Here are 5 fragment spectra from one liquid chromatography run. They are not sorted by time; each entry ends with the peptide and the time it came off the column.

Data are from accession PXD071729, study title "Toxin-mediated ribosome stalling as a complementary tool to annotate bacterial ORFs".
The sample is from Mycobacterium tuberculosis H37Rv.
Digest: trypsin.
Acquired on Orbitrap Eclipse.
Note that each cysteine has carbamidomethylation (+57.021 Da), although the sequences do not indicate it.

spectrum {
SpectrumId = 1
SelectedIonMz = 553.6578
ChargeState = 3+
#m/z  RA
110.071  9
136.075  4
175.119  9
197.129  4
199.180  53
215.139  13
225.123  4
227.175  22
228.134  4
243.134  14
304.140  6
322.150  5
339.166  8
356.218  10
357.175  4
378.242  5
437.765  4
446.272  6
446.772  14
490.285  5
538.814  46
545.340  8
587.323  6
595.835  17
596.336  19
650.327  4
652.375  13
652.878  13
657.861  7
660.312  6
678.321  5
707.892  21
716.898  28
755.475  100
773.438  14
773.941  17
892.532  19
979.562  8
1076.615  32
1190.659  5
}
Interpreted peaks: 110.071: immonium H; 175.119: y1; 199.180: a2; 215.139: internal LE-CO; 225.123: internal LE-H2O; 227.175: b2; 228.134: internal LN; 243.134: internal LE; 304.140: internal PSH-H2O; 322.150: internal PSH; 339.166: internal ELN-H2O; 356.218: b3; 357.175: internal ELN; 378.242: y7^2+; 437.765: y8-H2O^2+; 446.272: y4; 446.772: y8^2+; 490.285: y9^2+; 538.814: y10^2+; 545.340: y5; 587.323: y11-NH3^2+; 595.835: y11^2+; 596.336: y11^2+ isotope; 652.375: y12^2+; 652.878: y12^2+ isotope; 707.892: y13-H2O^2+; 716.898: y13^2+; 755.475: y7; 773.438: y14^2+; 773.941: y14^2+ isotope; 892.532: y8; 979.562: y9; 1076.615: y10; 1190.659: y11
Suggested sequence: ILELNPSHPLVTGLR, almost certain, 99%
RT: 89.7 min

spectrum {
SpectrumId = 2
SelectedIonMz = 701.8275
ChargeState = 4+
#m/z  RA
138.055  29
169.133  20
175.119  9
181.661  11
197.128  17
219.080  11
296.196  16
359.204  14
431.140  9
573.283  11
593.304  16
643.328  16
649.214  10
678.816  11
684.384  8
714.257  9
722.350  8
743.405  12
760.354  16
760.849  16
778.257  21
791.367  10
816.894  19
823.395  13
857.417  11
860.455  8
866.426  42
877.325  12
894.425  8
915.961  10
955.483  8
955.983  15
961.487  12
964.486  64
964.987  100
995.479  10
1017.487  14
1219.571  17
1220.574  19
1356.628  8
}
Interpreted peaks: 169.133: internal VP-CO; 175.119: y1; 197.128: internal VP; 219.080: b2; 296.196: internal VPV; 359.204: y3; 431.140: internal EDAD; 593.304: y5; 643.328: y17^3+; 649.214: b6; 678.816: y12^2+; 714.257: b7-CH4SO; 722.350: y6; 760.354: y13^2+; 760.849: y13^2+ isotope; 778.257: b7; 816.894: y14^2+; 823.395: y7; 857.417: y15-H2O^2+; 866.426: y15^2+; 877.325: b8; 894.425: y8; 915.961: y16^2+; 955.483: y17-H2O^2+; 955.983: y17-H2O^2+ isotope; 964.486: y17^2+; 964.987: y17^2+ isotope; 995.479: y9; 1219.571: y11; 1220.574: y22-NH3^2+; 1356.628: y12
Suggested sequence: AM(+15.99)EDADEVPVVIYHSHTATEAYPSR, almost certain, 99%
RT: 70.1 min

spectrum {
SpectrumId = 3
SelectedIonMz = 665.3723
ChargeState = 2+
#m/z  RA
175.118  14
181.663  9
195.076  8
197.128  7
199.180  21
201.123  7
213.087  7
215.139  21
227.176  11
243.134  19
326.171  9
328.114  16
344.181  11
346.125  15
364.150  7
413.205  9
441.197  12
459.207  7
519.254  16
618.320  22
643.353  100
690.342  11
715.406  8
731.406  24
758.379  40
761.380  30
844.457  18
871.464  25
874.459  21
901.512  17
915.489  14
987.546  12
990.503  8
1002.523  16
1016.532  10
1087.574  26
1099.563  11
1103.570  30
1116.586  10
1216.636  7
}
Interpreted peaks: 175.118: y1; 199.180: a2; 227.176: b2; 715.406: y6; 844.457: y7; 915.489: y8; 1002.523: y9; 1103.570: y10; 1216.636: y11
Suggested sequence: LLTSAEQDAIIR, almost certain, 99%
Likely interfering peptide: LEADGLLVSEQR (2+, m/z 665.36): 243.134: b2; 519.254: y4; 618.320: y5; 731.406: y6; 901.512: y8; 1016.532: y9; 1087.574: y10
RT: 70.2 min

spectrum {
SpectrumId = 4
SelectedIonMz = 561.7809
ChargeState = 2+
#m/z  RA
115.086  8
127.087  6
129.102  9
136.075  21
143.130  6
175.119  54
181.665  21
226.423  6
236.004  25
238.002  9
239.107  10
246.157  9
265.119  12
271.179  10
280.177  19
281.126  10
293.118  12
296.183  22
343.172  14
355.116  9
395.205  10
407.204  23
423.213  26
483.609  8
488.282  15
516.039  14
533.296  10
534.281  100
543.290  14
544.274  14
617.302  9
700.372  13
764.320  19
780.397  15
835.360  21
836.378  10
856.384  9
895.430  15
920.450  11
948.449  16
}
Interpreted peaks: 136.075: immonium Y; 175.119: y1; 271.179: y2-NH3; 343.172: b3; 488.282: y4; 764.320: b6; 780.397: y6; 835.360: b7; 920.450: a8; 948.449: b8
Suggested sequence: ARDYEEALR, almost certain, 99%
RT: 39.3 min

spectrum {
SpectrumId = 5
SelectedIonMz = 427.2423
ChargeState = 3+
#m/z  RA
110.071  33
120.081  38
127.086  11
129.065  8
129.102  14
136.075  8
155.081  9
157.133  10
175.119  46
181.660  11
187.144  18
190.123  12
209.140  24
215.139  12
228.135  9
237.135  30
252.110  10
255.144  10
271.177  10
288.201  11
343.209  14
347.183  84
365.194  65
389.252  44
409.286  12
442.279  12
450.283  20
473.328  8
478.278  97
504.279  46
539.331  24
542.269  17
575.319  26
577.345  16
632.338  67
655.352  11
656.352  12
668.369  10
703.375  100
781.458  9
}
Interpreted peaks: 110.071: immonium H; 129.065: internal AG; 175.119: y1; 187.144: internal TI-CO; 209.140: a2; 215.139: internal TI; 228.135: internal VQ; 237.135: b2; 271.177: y2-NH3; 288.201: y2; 347.183: b3-H2O; 365.194: b3; 389.252: y3; 450.283: a4; 478.278: b4; 504.279: y4; 575.319: y5; 577.345: b5; 632.338: y6; 703.375: y7
Suggested sequence: HVQLVAGADTIR, almost certain, 99%
RT: 55.6 min